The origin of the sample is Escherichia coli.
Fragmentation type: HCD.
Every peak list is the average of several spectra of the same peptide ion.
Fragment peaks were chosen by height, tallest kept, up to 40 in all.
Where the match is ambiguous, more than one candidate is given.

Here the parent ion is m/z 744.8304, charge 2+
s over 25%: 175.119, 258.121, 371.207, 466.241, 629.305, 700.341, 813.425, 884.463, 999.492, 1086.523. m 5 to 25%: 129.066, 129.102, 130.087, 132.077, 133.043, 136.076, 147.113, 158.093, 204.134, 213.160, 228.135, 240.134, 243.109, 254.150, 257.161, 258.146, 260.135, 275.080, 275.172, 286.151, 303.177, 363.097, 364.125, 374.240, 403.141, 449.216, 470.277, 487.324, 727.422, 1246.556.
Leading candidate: AGNC[Carbamidomethyl]SDAIAYYQR
Reliability: 0.99
Other candidates: none found
PTMs: carbamidomethylation on C4
Explained intensity: 62%
Bonds covered: 11 of 12
Residues whose order the peaks leave open: A1-G2
Peak assignments: b2 = 129.066, immonium C(cam) = 133.043, immonium Y = 136.076, y1-NH3 = 158.093, y1 = 175.119, b3 = 243.109, int. NC[Carbamidomethyl] = 275.080, y2-NH3 = 286.151, y2 = 303.177, int. C[Carbamidomethyl]SD = 363.097, b4 = 403.141, y3-NH3 = 449.216, y3 = 466.241, y4 = 629.305, y5 = 700.341, y6 = 813.425, y7 = 884.463, y8 = 999.492, y9 = 1086.523, y10 = 1246.556